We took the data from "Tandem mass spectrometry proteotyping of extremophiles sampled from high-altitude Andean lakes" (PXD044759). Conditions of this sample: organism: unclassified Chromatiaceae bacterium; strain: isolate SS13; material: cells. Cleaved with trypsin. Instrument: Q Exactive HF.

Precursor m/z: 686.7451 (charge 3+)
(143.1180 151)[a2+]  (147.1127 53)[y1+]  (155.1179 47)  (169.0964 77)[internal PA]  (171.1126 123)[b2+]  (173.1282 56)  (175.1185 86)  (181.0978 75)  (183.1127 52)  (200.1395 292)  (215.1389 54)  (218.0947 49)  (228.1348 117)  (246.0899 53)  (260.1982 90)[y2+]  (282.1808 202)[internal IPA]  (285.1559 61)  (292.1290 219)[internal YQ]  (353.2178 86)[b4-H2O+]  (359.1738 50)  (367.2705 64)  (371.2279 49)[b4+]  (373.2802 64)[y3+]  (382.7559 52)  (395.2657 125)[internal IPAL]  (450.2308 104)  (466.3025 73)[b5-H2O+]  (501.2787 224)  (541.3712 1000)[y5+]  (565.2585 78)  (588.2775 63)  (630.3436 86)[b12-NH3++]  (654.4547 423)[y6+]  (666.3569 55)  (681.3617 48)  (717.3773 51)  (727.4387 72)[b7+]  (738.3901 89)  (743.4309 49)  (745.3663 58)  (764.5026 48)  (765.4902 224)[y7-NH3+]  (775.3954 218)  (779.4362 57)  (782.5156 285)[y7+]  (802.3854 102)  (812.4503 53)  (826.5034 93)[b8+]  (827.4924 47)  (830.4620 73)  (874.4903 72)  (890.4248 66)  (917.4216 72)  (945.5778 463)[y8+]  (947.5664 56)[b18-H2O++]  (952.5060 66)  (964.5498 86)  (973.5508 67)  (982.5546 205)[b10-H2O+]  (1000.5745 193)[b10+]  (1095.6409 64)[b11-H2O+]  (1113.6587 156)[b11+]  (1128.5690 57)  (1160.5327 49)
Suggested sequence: AVISLKDVSSIYQIPALLK (prob. 99%)
Calculated mass: 2057.2136 Da
Precursor error: -0.1 ppm
Matched intensity: 60%
Cleavages seen: 12 of 18
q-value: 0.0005
Residues the ladder does not order: A1-V2, I3-S4, L5-D7, P15-A16